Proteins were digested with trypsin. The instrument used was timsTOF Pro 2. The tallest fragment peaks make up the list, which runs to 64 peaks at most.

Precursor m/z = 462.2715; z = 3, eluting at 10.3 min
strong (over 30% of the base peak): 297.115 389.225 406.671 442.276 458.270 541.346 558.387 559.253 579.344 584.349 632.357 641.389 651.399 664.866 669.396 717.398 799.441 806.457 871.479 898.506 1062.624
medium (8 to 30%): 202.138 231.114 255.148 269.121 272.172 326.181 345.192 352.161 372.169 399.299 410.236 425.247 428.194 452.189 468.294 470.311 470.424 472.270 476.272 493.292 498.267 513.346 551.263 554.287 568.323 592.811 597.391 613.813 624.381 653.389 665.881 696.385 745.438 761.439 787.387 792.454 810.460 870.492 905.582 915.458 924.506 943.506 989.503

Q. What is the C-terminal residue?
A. R, that is, arginine.

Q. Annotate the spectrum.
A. 255.148 -> y2-NH3 | 272.172 -> y2 | 326.181 -> y3-NH3 | 410.236 -> y11+++ | 425.247 -> y4-NH3 | 442.276 -> y4 | 470.311 -> b4 | 472.270 -> b8++ | 541.346 -> b5 | 579.344 -> y5 | 651.399 -> b6-H2O | 669.396 -> b6 | 806.457 -> b7 | 943.506 -> b8

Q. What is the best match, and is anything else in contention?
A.
  RTVIAQHHVAPR [98%]